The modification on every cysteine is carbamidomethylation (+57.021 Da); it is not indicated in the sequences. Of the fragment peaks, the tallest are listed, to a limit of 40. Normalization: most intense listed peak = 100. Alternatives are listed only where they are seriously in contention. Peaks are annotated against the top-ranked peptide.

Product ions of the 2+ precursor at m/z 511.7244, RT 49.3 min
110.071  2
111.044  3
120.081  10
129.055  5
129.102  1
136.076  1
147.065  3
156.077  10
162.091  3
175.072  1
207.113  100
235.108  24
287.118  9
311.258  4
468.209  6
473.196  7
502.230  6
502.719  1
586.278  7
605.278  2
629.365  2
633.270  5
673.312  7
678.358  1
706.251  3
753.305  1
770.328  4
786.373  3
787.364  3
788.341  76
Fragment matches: 156.077 (y1 +H); 287.118 (y2 +M); 473.196 (y3 +W); 586.278 (y4 +L); 673.312 (y5 +S); 788.341 (y6 +N(deam)); 468.209 (y7++ +F); 235.108 (b2 +SF); 770.328 (y6-H2O); 207.113 (a2); 502.719 (precursor-H2O++); 502.230 (int. N(deam)SLW); 110.071 (Imm-H); 120.081 (Imm-F)
Sequence: SFN(deam)SLWMH, firm, 99%
Modifications: deamidation on N3 | Theoretical neutral mass: 1021.4328 Da | Share of listed intensity explained: 86% | Taxon: Homo sapiens | Precursor neutral mass: 1021.434 Da | Order not fixed by the main ion series: none

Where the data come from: The sample was taken from Homo sapiens. These are HCD spectra.